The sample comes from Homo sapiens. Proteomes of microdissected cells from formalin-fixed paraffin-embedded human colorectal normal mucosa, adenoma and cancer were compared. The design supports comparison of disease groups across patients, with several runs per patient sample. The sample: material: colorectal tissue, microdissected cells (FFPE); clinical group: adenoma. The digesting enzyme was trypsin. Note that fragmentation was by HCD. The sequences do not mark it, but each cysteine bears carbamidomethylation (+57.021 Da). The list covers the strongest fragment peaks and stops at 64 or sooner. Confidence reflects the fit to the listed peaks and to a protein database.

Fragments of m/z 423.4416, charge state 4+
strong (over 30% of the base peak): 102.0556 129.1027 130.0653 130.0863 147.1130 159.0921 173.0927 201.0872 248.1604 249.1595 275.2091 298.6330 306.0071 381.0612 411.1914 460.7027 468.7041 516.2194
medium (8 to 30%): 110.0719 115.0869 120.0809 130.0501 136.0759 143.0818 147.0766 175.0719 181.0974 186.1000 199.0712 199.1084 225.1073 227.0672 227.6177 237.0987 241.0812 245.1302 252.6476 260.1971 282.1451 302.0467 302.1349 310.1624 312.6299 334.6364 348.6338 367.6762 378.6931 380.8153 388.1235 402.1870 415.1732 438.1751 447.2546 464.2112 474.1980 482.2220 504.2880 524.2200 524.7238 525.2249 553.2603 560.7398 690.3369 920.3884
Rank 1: AETPTAAEDDNEGDKK
Probability: 99%
PTMs: none
Monoisotopic mass: 1689.7330 Da
Precursor error: +2.6 ppm
Intensity explained: 45%
Cleavages seen: 9 of 15
From protein: Eukaryotic translation initiation factor 5B (EIF5B, O60841)
Taxon: Homo sapiens
Observed mass: 1689.737 Da
Order not shown by the fragments: A1-E2, P4-A6, N11-E12, G13-D14
Ions assigned: E immonium at 102.0556 | y1-H2O at 129.1027 | y1-NH3 at 130.0863 | y1 at 147.1130 | a2 at 173.0927 | b2 at 201.0872 | y2 at 275.2091 | b3 at 302.1349 | y4 at 447.2546 | y8²⁺ at 460.7027 | b5-H2O at 482.2220 | y9-H2O²⁺ at 516.2194 | y9²⁺ at 525.2249 | b6-H2O at 553.2603 | y10²⁺ at 560.7398 | y6 at 690.3369 | y8 at 920.3884